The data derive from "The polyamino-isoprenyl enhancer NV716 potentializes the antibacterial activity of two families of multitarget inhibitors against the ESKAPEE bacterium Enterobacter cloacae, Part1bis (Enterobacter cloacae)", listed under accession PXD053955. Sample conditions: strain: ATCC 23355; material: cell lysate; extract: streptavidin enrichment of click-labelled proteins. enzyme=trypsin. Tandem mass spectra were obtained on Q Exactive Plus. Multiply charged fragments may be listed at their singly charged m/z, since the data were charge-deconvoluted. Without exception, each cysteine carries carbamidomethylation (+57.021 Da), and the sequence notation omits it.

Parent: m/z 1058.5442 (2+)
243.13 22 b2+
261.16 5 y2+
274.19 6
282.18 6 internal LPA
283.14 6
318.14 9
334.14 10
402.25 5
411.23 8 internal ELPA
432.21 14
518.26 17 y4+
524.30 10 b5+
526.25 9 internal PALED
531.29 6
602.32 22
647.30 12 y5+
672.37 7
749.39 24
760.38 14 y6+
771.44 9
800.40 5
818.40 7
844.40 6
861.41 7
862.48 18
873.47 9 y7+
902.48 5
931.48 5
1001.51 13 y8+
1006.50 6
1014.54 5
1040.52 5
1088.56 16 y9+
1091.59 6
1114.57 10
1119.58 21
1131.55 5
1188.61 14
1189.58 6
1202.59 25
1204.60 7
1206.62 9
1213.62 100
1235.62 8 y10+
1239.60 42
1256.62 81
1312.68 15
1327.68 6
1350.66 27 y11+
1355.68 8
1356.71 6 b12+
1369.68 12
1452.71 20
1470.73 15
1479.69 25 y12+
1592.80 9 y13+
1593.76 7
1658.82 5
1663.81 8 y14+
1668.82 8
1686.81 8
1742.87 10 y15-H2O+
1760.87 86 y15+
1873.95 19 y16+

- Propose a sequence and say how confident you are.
  LELPALEDFSQLLEEQNK [99%]

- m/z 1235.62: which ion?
  What appears at m/z 1235.62 is y10+, namely the last 10 residues (FSQLLEEQNK), charge 1+.

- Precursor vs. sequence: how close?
  A theoretical m/z of 1058.5441 puts the error at +0.1 ppm.

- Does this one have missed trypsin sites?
  It has none.